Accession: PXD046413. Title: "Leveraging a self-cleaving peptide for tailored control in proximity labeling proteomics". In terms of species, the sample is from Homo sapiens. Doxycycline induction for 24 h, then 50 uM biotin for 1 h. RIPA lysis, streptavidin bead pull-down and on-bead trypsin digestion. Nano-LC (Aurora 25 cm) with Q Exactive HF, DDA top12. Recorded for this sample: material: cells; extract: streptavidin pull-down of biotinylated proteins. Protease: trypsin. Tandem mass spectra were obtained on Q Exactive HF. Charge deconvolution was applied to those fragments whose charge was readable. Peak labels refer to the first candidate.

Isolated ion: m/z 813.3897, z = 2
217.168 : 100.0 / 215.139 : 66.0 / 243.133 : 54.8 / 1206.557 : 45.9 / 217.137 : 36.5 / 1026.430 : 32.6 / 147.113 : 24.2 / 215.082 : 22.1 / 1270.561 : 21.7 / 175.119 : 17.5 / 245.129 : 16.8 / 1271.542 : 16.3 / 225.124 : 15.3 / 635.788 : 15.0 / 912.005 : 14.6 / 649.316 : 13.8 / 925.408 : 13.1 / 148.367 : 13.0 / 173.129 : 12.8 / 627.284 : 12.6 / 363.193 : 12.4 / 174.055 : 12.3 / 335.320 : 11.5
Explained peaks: 147.113 = y1; 363.193 = y3; 649.316 = y6; 925.408 = y8; 1026.430 = y9; 1270.561 = y11; 635.788 = y11^2+; 243.133 = b2; 1206.557 = y11-CH4SO; 225.124 = b2-H2O; 215.139 = a2; 245.129 = internal PF
Candidate: ELIPFTEM(ox)TNASEK
Certainty: almost certain, 99%
Molecular formula: C70H112N16O26S
Theoretical neutral mass: 1624.7654 Da
Intensity explained: 55%
Bonds covered: 7 of 13
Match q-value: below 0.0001
Source protein: Probable helicase senataxin (SETX, Q7Z333)
Taxon: Homo sapiens
Precursor neutral mass: 1624.765 Da
Order taken from the database: E1-L2, P4-F5, E7-M8, T9-A11, S12-E13